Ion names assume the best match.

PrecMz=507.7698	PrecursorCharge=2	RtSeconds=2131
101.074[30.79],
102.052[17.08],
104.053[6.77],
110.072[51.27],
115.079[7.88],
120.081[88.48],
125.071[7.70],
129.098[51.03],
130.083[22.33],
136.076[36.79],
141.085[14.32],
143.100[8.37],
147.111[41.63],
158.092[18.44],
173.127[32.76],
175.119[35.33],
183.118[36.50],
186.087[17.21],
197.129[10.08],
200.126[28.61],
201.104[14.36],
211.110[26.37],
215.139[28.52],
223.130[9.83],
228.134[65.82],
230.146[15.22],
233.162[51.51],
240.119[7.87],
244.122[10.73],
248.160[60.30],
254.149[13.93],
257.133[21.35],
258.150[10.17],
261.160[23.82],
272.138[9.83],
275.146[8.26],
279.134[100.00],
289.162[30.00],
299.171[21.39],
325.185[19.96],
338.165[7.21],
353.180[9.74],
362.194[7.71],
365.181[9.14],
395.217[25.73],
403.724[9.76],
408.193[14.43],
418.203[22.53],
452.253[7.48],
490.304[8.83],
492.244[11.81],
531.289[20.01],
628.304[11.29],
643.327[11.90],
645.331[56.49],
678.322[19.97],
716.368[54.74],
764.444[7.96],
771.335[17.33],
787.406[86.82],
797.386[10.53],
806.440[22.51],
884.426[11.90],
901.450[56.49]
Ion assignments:
175.12	y_1 +R
289.16	y_2 +N
418.20	y_3 +E
531.29	y_4 +I
645.33	y_5 +N
716.37	y_6 +A
787.41	y_7 +A
901.45	y_8 +N
228.13	b_2 +IN
299.17	b_3 +A
158.09	y_1-NH3
272.14	y_2-NH3
628.30	y_5-NH3
884.43	y_8-NH3
211.11	b_2-NH3
353.18	b_4-NH3
Assignment: INAANIENR
Reliability: 99%
Other candidates: none
Modified residues: none
Molecular formula: C41H71N15O15
Theoretical neutral mass: 1013.5254 Da
Precursor error: -0.4 ppm
Share of listed intensity explained: 33%
Bond coverage: 8 of 8
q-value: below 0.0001

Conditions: Species of origin: Gallus gallus. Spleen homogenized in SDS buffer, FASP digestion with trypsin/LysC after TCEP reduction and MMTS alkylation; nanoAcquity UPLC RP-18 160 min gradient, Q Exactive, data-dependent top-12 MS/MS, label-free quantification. Conditions of this sample: strain: specific-pathogen-free White Leghorn; material: spleen; time: 4 days post-infection. Proteins were subjected to digestion with trypsin. MS/MS acquired on Q Exactive.